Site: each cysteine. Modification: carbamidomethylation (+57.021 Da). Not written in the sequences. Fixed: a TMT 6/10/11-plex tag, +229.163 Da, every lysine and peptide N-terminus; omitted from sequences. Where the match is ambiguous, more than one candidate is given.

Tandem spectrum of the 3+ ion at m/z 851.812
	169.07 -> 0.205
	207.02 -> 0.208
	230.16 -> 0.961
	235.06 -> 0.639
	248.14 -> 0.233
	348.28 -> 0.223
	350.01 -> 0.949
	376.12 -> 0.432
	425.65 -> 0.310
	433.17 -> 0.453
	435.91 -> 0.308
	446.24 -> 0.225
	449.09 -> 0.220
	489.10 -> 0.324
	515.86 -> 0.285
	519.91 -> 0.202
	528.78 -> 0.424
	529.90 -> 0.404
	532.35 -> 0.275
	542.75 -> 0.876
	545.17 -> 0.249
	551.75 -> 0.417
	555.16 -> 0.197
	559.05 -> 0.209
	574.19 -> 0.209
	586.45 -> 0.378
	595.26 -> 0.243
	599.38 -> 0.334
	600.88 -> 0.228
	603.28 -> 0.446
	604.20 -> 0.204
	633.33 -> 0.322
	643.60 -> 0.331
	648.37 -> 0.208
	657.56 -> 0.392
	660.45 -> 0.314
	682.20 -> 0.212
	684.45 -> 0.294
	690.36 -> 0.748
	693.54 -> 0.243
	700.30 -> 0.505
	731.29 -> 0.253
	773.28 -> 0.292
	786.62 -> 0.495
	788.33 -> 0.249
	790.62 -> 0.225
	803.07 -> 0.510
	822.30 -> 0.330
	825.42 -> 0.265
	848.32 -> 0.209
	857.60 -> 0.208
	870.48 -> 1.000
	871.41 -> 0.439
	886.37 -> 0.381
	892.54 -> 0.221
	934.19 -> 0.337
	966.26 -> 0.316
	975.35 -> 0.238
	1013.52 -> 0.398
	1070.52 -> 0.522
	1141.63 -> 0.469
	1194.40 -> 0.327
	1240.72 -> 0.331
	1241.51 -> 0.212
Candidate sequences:
1. SAAATS(ph)PAPHLVAGPLLGTVGK: 0.75
2. SAAAT(ph)SPAPHLVAGPLLGTVGK: 0.20
The site of the modification is ambiguous.
Protein's organism: Homo sapiens
Measured neutral mass: 2552.414 Da
Fragment annotation (first sequence):
690.36 y5
1070.52 y9
700.30 b6-98
1141.63 y10
433.17 y2
376.12 y1
551.75 b10-98(2+)
1013.52 y8
657.56 b11(2+) or b12-98(2+)
1240.72 y11
633.33 y4
966.26 b8
532.35 y3 or b9(2+)
600.88 b10(2+)
648.37 b11-18(2+)

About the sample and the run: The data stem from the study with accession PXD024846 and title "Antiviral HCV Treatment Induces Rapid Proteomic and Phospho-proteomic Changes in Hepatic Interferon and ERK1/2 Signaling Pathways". Biological source: Homo sapiens. Experimental condition: material: liver biopsy; clinical group: chronic hepatitis C virus infection; treatment: before and after direct-acting antiviral therapy mixed in TMT plex. Run on Orbitrap Fusion. Low-resolution MS/MS; allow 0.5 m/z on fragment masses.